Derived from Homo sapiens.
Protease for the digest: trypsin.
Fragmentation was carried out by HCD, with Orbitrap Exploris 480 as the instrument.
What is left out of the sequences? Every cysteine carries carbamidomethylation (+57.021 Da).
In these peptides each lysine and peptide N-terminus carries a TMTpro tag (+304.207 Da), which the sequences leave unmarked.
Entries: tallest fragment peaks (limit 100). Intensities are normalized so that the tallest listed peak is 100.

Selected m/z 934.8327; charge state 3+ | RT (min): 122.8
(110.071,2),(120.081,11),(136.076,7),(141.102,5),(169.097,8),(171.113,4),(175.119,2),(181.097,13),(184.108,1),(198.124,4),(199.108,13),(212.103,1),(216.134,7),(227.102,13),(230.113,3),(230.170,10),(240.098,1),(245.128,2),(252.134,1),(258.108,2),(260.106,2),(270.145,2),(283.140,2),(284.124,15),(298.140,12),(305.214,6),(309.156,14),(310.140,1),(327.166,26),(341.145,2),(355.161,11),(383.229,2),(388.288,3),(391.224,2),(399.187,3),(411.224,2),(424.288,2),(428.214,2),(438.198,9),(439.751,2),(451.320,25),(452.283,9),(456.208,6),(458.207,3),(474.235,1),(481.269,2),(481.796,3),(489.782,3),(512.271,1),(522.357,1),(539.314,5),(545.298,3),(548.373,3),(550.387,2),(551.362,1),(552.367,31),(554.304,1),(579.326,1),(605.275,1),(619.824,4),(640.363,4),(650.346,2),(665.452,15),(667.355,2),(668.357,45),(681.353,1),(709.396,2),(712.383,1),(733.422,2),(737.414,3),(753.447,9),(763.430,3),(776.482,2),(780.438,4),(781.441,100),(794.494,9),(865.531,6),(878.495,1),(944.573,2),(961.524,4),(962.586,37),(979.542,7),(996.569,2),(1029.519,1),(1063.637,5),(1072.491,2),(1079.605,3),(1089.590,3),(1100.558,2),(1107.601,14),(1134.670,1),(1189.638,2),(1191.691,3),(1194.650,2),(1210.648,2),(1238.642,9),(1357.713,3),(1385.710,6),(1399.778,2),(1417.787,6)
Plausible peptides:
1) FSELPTQMFPEGATPAEITK, near certain, 99%
Chemical formula: C115[13C]14H202N24[15N]4O38S
Precursor mass error: -1.6 ppm
Matched intensity: 84%
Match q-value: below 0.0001
Organism: Homo sapiens
Precursor neutral mass: 2801.476 Da
Order not shown by the fragments: P10-E11
Annotated peaks:
imm F 120.081
internal PA-CO 141.102
internal PA 169.097
internal PT-CO 171.113
internal PT-H2O 181.097
internal PT 199.108
internal TQ-H2O 212.103
internal PE 227.102
internal TQ 230.113
internal EGA-H2O 240.098
internal FP 245.128
internal ATP-H2O 252.134
internal EGA 258.108
internal QM 260.106
internal ATP 270.145
internal PEG 284.124
internal PAE 298.140
intact tag 305.214
internal PTQ-H2O 309.156
internal PTQ 327.166
internal PEGA 355.161
internal TPAE 399.187
internal PAEI 411.224
a1+ 424.288
y1+ 451.320
b1+ 452.283
internal PEGAT 456.208
internal PTQM 458.207
y6++ 481.796
internal PAEIT 512.271
b2+ 539.314
y2+ 552.367
internal PTQMF 605.275
a3+ 640.363
b3-H2O+ 650.346
y3+ 665.452
b3+ 668.357
y11++ 709.396
y17+++ 712.383
a4+ 753.447
b4-H2O+ 763.430
y4-H2O+ 776.482
b4+ 781.441
y4+ 794.494
y5+ 865.531
b5+ 878.495
y6-H2O+ 944.573
b6-H2O+ 961.524
y6+ 962.586
b6+ 979.542
y7+ 1063.637
a7+ 1079.605
b7-H2O+ 1089.590
b7+ 1107.601
y8+ 1134.670
y9+ 1191.691
a8+ 1210.648
b8+ 1238.642
a9+ 1357.713
b9+ 1385.710
y11-H2O+ 1399.778
y11+ 1417.787